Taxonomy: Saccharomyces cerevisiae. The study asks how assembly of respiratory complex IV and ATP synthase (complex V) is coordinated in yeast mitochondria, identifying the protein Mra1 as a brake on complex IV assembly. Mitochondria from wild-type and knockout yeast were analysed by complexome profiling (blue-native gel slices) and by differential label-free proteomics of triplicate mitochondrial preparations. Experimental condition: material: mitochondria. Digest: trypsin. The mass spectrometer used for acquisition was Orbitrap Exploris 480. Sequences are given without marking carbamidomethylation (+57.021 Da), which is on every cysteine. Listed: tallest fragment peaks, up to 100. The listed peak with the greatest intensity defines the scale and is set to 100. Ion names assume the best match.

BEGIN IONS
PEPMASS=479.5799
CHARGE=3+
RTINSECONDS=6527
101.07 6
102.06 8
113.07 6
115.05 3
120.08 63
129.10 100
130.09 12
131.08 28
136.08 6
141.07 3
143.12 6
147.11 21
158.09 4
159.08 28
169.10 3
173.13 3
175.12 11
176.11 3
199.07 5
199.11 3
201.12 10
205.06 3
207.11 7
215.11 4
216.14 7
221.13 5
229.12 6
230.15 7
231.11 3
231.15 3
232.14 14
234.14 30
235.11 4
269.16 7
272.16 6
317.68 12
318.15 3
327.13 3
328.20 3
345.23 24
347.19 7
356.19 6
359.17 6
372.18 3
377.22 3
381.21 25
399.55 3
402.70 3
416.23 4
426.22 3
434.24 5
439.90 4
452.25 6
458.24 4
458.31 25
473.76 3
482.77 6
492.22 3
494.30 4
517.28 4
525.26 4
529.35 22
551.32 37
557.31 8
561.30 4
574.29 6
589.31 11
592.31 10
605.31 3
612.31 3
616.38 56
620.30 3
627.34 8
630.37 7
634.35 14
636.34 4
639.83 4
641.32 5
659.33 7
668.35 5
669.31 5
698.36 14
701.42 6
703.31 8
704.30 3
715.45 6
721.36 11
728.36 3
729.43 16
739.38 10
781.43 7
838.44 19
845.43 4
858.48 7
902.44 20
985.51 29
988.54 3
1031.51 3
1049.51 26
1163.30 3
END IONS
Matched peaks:
120.08,immonium F
129.10,y1-H2O
130.09,y1-NH3
131.08,a2
141.07,b2-H2O
147.11,y1
159.08,b2
216.14,y2-H2O
234.14,y2
318.15,M[Oxidation]GL internal
381.21,y3
434.24,GTKF internal
494.30,y4
517.28,b5-H2O
525.26,y9++
551.32,y5
557.31,y10-CH4SO++
589.31,y10++
592.31,b6
634.35,y6-CH4SO
636.34,y12-CH4SO++
639.83,y11++
659.33,y12-H2O++
668.35,y12++
698.36,y6
739.38,b7
781.43,y7-CH4SO
838.44,y8-CH4SO
902.44,y8
985.51,y9-CH4SO
1031.51,y9-H2O
1049.51,y9
Assignment: TGTKFGFM[Oxidation]GLFSK
Conf.: 99%
Close rivals: -
Elemental formula: C67H101N15O18S
Mass error: +0.6 ppm
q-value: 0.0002
Source protein: Dihydrolipoyllysine-residue succinyltransferase component of 2-oxoglutarate dehydrogenase complex, mitochondrial (KGD2, P19262)
Organism: Saccharomyces cerevisiae
Neutral mass: 1435.718 Da
Order not shown by the fragments: none